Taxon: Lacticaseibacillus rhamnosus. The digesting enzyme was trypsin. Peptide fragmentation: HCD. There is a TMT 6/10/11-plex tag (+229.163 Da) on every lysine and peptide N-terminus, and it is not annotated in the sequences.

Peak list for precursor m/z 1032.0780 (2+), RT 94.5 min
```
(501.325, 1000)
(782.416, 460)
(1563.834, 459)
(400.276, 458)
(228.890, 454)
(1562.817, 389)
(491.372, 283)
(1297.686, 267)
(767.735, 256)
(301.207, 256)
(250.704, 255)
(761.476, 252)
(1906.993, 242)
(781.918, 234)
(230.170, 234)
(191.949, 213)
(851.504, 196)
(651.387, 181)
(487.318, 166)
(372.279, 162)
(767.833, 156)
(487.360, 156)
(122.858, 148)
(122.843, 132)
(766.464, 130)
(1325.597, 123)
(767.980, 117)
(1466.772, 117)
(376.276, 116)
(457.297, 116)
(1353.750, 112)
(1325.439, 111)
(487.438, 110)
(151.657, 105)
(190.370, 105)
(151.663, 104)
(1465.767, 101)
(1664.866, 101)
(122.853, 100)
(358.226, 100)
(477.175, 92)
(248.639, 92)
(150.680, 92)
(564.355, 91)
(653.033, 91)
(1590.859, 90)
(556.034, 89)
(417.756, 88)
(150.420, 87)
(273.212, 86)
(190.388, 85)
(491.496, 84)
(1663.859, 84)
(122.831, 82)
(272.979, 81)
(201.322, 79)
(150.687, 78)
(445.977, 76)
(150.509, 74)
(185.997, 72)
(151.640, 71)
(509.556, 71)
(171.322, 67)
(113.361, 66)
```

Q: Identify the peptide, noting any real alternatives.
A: AVTPPAPAYDSISSTK
Conf.: firm

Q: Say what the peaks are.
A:
376.276 y1 +K
564.355 y3 +ST
651.387 y4 +S
851.504 y6 +SI
1297.686 y10
1465.767 y12 +PA
1562.817 y13 +P
781.918 y13++
1663.859 y14 +T
301.207 b1 +A
400.276 b2 +V
501.325 b3 +T
766.464 b6 +PPA
273.212 a1
372.279 a2
230.170 whole tag
1466.772 y12 iso1
1664.866 y14 iso1

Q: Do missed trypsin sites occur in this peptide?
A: None present.